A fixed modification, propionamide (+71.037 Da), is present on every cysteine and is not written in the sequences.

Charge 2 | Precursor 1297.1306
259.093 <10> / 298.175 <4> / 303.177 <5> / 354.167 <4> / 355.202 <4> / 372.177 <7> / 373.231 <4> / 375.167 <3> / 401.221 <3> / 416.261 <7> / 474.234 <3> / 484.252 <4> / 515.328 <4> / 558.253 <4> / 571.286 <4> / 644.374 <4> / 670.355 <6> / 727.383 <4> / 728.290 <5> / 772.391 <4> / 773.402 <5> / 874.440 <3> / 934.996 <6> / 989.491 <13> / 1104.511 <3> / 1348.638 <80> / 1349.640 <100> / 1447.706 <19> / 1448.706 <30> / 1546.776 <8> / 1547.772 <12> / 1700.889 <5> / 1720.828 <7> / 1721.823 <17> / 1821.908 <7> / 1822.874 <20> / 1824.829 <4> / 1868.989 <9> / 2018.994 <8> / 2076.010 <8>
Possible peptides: {"EEIFGPVTCVVPFDSEEEVIQR": "very high, 99%"}
Mods: only the fixed ones; Molecular formula: C115H177N27O39S; Error: +1.9 ppm; Explained intensity: 75%; Bond coverage: 13 of 21; Species: Bos taurus; Order not shown by the fragments: F4-V7, P12-F13, S15-E17, Q21-R22
Identified fragments: y11+ isotope 1349.640 | y11+ 1348.638 | y12+ isotope 1448.706 | y12+ 1447.706 | y8+ 989.491 | y13+ isotope 1547.772 | b2+ 259.093 | y13+ 1546.776 | b3+ 372.177 | y14+ 1720.828 | y3+ 416.261 | internal PVTCVV 670.355 | y2+ 303.177 | internal PVT 298.175 | y4+ 515.328 | y5+ 644.374 | b7+ 772.391 | b5-H2O+ 558.253 | b3-H2O+ 354.167 | y9+ 1104.511 | internal VTCV 474.234 | internal FGPV 401.221 | internal VTC 375.167

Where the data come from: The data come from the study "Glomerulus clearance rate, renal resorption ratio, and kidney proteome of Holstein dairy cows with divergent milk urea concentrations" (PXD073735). The sample was taken from Bos taurus. Sample details: strain: German Holstein; material: kidney cortex and medulla; medium: total mixed ration, 15% crude protein. Enzyme: trypsin. Note that the instrument was Q Exactive HF.